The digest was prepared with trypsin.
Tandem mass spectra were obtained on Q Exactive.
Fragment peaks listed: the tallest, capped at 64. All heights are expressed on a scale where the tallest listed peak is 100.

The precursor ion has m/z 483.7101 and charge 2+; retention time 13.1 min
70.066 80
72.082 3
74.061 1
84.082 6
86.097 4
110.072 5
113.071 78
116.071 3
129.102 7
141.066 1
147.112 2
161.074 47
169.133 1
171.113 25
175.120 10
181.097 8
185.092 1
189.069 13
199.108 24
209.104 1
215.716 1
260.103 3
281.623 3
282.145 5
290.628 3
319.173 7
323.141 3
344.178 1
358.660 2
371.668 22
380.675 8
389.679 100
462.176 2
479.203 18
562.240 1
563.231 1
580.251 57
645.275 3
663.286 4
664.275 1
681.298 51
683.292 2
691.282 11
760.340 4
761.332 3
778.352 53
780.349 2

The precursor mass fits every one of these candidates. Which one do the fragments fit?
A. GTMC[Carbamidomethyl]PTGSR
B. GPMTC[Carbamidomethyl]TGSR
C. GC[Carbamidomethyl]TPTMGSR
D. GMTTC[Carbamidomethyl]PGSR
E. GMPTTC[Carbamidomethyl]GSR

Option E: GMPTTC[Carbamidomethyl]GSR. Matched b and y ions: 2 for A, 5 for B, 2 for C, 5 for D and 9 for E.

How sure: almost certain
Annotated peaks: [(70.066, "imm P"), (74.061, "imm T"), (161.074, "a2"), (171.113, "int. PT-CO"), (175.120, "y1"), (181.097, "int. PT-H2O"), (189.069, "b2"), (199.108, "int. PT"), (281.623, "y5-H2O(2+)"), (290.628, "y5(2+)"), (319.173, "y3"), (380.675, "y7-H2O(2+)"), (389.679, "y7(2+)"), (462.176, "y4-NH3"), (479.203, "y4"), (562.240, "y5-H2O"), (580.251, "y5"), (663.286, "y6-H2O"), (664.275, "y6-NH3"), (681.298, "y6"), (760.340, "y7-H2O"), (761.332, "y7-NH3"), (778.352, "y7")]